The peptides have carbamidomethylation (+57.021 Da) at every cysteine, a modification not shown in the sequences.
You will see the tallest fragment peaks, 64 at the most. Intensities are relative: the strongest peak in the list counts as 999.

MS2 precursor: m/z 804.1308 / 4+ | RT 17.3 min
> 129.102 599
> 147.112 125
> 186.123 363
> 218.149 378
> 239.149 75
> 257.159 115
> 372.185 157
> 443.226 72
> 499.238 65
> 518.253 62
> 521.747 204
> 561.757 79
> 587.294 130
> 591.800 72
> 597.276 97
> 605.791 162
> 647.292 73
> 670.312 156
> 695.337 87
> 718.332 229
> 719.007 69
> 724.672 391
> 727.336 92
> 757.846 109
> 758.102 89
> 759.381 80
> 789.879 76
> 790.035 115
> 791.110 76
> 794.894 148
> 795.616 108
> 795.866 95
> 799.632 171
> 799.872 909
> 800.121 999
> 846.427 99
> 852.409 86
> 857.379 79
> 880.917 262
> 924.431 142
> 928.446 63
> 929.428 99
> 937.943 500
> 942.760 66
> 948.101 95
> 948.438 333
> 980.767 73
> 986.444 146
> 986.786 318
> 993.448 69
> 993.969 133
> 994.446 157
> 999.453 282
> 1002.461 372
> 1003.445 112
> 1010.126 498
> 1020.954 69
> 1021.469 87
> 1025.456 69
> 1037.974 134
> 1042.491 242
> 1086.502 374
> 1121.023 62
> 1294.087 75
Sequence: GKADAGKEGNNPAENGDAKTDQAQKAEGAGDAK (very strong)
Molecular formula: C128H209N43O54; Precursor error: +0.3 ppm; Cleavages seen: 21 of 32; Source protein: Non-histone chromosomal protein HMG-17 (HMGN2, P05204); Location: 58-90; Residues whose order the peaks leave open: G1-K2, G6-N10, T20-D21, Q22-Q24, G28-D31
Identified fragments: 147.112 y1 | 218.149 y2 | 518.253 y6 | 647.292 y7 | 718.332 y8 | 846.427 y9 | 587.294 y12(2+) | 695.337 y14(2+) | 759.381 y15(2+) | 794.894 y16(2+) | 852.409 y17(2+) | 880.917 y18(2+) | 937.943 y19(2+) | 1002.461 y20(2+) | 1037.974 y21(2+) | 1086.502 y22(2+) | 724.672 y22(3+) | 924.431 y28(3+) | 948.101 y29(3+) | 986.444 y30(3+) | 1010.126 y31(3+) | 757.846 y31(4+) | 186.123 b2 | 257.159 b3 | 372.185 b4 | 443.226 b5 | 928.446 b10 | 1042.491 b11 | 521.747 b11(2+) | 605.791 b13(2+) | 670.312 b14(2+) | 727.336 b15(2+) | 1020.954 b21(2+) | 790.035 b24(3+) | 999.453 b31(3+) | 129.102 y1-18 | 929.428 y19-17(2+) | 993.448 y20-18(2+) | 239.149 b3-18 | 1025.456 b11-17 | 561.757 b12-17(2+) | 597.276 b13-17(2+) | 799.632 parent-18(4+) | 799.872 parent-17(4+) | 758.102 y31(4+) isotope | 800.121 parent-17(4+) isotope | 986.786 y30(3+) isotope

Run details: The origin of the sample is Homo sapiens. Protease: trypsin. MS2 fragmentation method: HCD.